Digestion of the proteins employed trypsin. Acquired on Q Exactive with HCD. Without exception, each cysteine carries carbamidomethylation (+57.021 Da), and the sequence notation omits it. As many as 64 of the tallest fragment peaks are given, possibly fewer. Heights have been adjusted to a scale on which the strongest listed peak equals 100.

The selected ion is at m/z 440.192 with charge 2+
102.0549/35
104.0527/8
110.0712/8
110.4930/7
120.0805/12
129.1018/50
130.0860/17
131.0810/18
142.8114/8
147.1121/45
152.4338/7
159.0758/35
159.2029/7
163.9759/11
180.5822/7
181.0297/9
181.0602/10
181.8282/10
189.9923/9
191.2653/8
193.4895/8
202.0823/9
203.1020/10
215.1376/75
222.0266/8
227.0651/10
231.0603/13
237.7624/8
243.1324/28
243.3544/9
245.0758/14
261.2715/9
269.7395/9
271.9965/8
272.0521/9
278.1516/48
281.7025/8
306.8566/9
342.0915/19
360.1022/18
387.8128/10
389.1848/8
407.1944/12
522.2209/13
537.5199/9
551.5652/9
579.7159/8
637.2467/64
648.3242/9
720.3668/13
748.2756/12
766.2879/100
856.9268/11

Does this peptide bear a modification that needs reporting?
Negative.

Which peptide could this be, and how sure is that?
IEDDEMK
Assignment confidence: 99%

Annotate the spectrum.
  102.0549 imm. E
  104.0527 imm. M
  129.1018 y1-H2O
  130.0860 y1-NH3
  147.1121 y1
  215.1376 a2
  227.0651 int. ED-H2O
  231.0603 int. DD
  243.1324 b2
  245.0758 int. ED
  278.1516 y2
  342.0915 int. EDD-H2O
  360.1022 int. EDD
  389.1848 y3-H2O
  407.1944 y3
  522.2209 y4
  637.2467 y5
  748.2756 y6-H2O
  766.2879 y6